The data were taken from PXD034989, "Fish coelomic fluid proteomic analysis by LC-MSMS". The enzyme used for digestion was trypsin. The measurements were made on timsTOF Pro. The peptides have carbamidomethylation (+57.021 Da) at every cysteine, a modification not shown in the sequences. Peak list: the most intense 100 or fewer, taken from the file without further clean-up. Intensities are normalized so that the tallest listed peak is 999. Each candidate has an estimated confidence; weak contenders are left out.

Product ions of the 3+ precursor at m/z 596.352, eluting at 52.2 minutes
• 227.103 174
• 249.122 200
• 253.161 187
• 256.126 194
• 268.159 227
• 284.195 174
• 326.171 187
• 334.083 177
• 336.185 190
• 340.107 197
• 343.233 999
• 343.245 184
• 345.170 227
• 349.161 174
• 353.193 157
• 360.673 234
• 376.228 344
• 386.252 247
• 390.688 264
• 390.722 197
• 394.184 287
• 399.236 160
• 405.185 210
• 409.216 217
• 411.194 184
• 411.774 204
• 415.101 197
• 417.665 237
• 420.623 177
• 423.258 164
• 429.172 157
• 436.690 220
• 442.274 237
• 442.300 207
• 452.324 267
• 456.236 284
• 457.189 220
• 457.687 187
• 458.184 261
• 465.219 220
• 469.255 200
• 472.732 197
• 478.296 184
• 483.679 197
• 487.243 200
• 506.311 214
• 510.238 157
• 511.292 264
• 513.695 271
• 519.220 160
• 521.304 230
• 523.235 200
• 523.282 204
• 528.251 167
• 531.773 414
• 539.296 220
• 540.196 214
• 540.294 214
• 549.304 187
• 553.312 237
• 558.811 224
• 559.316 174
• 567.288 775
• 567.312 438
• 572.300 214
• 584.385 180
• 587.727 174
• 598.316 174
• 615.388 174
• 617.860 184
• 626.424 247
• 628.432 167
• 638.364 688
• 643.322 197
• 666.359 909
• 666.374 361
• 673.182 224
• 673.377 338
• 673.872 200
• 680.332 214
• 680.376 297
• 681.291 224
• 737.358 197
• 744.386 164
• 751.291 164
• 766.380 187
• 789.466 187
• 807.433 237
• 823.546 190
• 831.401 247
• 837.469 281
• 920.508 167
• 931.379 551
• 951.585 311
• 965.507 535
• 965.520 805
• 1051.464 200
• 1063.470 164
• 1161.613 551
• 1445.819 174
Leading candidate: VSVKDHLGEPVALVPVK
How sure: fairly confident
PTMs: none | Molecular formula: C82H139N21O23 | Order not shown by the fragments: V1-H6, L7-G8, A12-L13, P15-K17
Assignments: 284.195: internal VAL, 326.171: internal EPV, 343.233: y3+, 411.774: y8++, 442.300: y4+, 511.292: b5-H2O+, 531.773: b10++, 572.300: b11-H2O++, 626.424: y6+, 638.364: a6+, 666.359: b6+, 673.377: b13++, 951.585: y9+, 965.507: b9+, 1161.613: b11+